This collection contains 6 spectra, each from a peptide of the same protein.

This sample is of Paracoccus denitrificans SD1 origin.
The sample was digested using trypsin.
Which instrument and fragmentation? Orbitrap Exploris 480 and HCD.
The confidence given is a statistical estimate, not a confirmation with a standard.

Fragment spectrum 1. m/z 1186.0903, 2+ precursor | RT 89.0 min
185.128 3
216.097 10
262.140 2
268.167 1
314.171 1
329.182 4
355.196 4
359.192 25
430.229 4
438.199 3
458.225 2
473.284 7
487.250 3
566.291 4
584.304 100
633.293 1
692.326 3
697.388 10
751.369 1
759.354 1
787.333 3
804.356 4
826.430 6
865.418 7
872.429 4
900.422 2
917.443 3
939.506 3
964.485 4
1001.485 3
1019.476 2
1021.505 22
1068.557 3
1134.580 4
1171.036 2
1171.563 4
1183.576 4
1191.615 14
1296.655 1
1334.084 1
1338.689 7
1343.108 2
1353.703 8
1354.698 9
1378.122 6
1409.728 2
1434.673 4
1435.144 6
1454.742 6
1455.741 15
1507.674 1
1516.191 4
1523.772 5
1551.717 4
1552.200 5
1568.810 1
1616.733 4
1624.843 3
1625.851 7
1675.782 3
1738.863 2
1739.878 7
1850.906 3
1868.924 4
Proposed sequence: ALTSMENGLTGLDEIEIPGAPDK - secure
Assigned peaks:
* 262.140 = y2
* 359.192 = y3
* 430.229 = y4
* 487.250 = y5
* 584.304 = y6
* 697.388 = y7
* 826.430 = y8
* 939.506 = y9
* 1068.557 = y10
* 1183.576 = y11
* 1454.742 = y14
* 1624.843 = y16
* 185.128 = b2
* 633.293 = b6
* 804.356 = b8
* 917.443 = b9
* 566.291 = y6-H2O
* 1850.906 = y18-NH3
* 268.167 = b3-H2O
* 355.196 = b4-H2O
* 787.333 = b8-NH3
* 1171.563 = b12-NH3
* 329.182 = int. GLTG
* 438.199 = int. PGAPD

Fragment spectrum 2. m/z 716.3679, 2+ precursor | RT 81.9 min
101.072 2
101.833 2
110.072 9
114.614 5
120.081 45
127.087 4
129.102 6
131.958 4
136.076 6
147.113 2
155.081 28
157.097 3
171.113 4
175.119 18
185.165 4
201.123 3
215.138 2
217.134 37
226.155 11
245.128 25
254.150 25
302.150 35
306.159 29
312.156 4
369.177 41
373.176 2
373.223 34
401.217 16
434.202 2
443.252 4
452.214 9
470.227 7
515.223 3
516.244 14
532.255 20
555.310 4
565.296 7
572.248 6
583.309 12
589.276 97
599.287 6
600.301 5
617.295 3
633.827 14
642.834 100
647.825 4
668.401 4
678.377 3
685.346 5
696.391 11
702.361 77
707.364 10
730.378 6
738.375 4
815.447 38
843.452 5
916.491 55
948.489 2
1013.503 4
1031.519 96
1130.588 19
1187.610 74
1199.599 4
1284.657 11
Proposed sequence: FPGVDTLLGPEMR - secure
Assigned peaks:
* 175.119 = y1
* 306.159 = y2
* 532.255 = y4
* 589.276 = y5
* 702.361 = y6
* 815.447 = y7
* 916.491 = y8
* 1031.519 = y9
* 1130.588 = y10
* 1187.610 = y11
* 1284.657 = y12
* 642.834 = y12++
* 245.128 = b2
* 302.150 = b3
* 401.217 = b4
* 516.244 = b5
* 617.295 = b6
* 730.378 = b7
* 515.223 = y4-NH3
* 572.248 = y5-NH3
* 1013.503 = y9-H2O
* 633.827 = y12-H2O++
* 599.287 = b6-H2O
* 217.134 = a2
* 373.223 = a4
* 707.364 = precursor-H2O++
* 127.087 = int. PG-CO
* 129.102 = int. GV-CO
* 155.081 = int. PG
* 157.097 = int. GV
* 171.113 = int. LG
* 215.138 = int. TL
* 254.150 = int. PGV
* 369.177 = int. PGVD
* 443.252 = int. DTLL
* 470.227 = int. PGVDT
* 583.309 = int. PGVDTL
* 120.081 = F immonium

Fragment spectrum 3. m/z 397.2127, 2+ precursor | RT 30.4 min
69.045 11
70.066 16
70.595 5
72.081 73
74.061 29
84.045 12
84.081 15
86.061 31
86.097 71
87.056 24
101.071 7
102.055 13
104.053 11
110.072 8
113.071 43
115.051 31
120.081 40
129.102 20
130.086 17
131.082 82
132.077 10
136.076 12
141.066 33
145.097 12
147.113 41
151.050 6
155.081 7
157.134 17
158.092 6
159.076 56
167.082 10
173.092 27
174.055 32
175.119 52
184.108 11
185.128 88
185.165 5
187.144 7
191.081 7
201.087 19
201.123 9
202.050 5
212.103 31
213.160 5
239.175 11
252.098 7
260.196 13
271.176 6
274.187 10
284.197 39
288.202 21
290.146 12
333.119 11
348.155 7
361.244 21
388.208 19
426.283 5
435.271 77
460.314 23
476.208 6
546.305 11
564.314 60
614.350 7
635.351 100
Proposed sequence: GTAEFLR - secure
Assigned peaks:
* 175.119 = y1
* 288.202 = y2
* 435.271 = y3
* 564.314 = y4
* 635.351 = y5
* 159.076 = b2
* 158.092 = y1-NH3
* 271.176 = y2-NH3
* 546.305 = y4-H2O
* 141.066 = b2-H2O
* 212.103 = b3-H2O
* 131.082 = a2
* 388.208 = precursor-H2O++
* 145.097 = int. TA-CO
* 155.081 = int. TA-H2O
* 173.092 = int. TA
* 201.087 = int. AE
* 348.155 = int. AEF
* 74.061 = T immonium
* 84.045 = E-H2O immonium
* 86.097 = L/I immonium
* 102.055 = E immonium
* 120.081 = F immonium

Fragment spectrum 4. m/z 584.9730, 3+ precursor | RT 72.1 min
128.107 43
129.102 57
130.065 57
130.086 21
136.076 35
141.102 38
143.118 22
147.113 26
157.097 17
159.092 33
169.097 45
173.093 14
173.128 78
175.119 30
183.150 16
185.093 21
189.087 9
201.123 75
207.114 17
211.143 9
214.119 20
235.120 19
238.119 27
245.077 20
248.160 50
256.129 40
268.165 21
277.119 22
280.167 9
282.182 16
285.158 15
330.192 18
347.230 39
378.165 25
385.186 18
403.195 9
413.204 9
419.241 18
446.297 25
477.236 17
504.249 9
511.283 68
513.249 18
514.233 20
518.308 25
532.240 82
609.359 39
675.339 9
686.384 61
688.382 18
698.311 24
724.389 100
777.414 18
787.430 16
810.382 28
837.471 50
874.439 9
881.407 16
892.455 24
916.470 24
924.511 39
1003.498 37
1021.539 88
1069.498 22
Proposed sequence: VTPASFEPSIDYVVTK - secure
Assigned peaks:
* 147.113 = y1
* 248.160 = y2
* 347.230 = y3
* 446.297 = y4
* 609.359 = y5
* 724.389 = y6
* 837.471 = y7
* 419.241 = y7++
* 924.511 = y8
* 511.283 = y9++
* 201.123 = b2
* 129.102 = y1-H2O
* 130.086 = y1-NH3
* 280.167 = b3-H2O
* 173.128 = a2
* 238.119 = int. PAS-H2O
* 256.129 = int. PAS
* 378.165 = int. DYV
* 403.195 = int. PASF
* 413.204 = int. PSID
* 477.236 = int. DYVV
* 532.240 = int. PASFE
* 675.339 = int. PSIDYV
* 136.076 = Y immonium

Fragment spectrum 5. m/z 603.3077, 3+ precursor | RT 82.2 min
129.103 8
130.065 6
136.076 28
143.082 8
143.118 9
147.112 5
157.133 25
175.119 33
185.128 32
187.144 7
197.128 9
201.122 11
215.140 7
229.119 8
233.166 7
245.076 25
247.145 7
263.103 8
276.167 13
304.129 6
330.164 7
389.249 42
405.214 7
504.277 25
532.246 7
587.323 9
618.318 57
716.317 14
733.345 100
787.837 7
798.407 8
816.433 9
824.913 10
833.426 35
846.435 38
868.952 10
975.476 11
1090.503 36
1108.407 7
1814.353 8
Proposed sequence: LAVGYTLDELDNDITR - secure
Assigned peaks:
* 175.119 = y1
* 276.167 = y2
* 389.249 = y3
* 618.318 = y5
* 733.345 = y6
* 846.435 = y7
* 975.476 = y8
* 1090.503 = y9
* 185.128 = b2
* 504.277 = b5
* 833.426 = b8
* 716.317 = y6-NH3
* 587.323 = b6-H2O
* 157.133 = a2
* 187.144 = int. TL-CO
* 197.128 = int. TL-H2O
* 201.122 = int. LD-CO
* 215.140 = int. TL
* 229.119 = int. LD
* 245.076 = int. DE
* 330.164 = int. TLD
* 136.076 = Y immonium

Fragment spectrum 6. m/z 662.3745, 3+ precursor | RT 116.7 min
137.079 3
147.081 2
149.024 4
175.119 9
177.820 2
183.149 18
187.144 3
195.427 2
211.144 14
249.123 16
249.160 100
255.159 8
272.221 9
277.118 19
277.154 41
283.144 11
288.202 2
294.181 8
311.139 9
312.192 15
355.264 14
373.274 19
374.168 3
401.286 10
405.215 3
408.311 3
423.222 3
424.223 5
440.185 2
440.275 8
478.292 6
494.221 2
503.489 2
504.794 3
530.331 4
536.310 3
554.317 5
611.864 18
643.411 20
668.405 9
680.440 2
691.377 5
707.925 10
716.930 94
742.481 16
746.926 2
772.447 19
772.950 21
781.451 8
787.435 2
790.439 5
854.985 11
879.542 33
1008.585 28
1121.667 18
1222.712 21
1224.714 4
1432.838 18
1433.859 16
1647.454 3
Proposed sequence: LYFEPLTLEHVLEILR - secure
Assigned peaks:
* 175.119 = y1
* 288.202 = y2
* 401.286 = y3
* 530.331 = y4
* 643.411 = y5
* 742.481 = y6
* 879.542 = y7
* 440.275 = y7++
* 1008.585 = y8
* 504.794 = y8++
* 1121.667 = y9
* 1222.712 = y10
* 611.864 = y10++
* 668.405 = y11++
* 1432.838 = y12
* 716.930 = y12++
* 781.451 = y13++
* 854.985 = y14++
* 277.154 = b2
* 424.223 = b3
* 707.925 = y12-H2O++
* 772.447 = y13-H2O++
* 249.160 = a2
* 183.149 = int. PL-CO
* 211.144 = int. PL
* 249.123 = int. FE-CO
* 277.118 = int. FE
* 283.144 = int. YF-CO
* 294.181 = int. PLT-H2O
* 311.139 = int. YF
* 312.192 = int. PLT
* 374.168 = int. FEP
* 440.185 = int. YFE
* 554.317 = int. PLTLE
* 691.377 = int. PLTLEH
* 772.950 = y13-H2O++ M+1

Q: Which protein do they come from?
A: Carbamoyl phosphate synthase large chain (carB, A1B380).

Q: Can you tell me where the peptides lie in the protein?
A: LAVGYTLDELDNDITR (339-354), VTPASFEPSIDYVVTK (355-370), ALTSMENGLTGLDEIEIPGAPDK (410-432), LYFEPLTLEHVLEILR (631-646), FPGVDTLLGPEMR (940-952), GTAEFLR (1017-1023).

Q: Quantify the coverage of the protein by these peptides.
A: Of 1110 residues, they cover 91 (8%).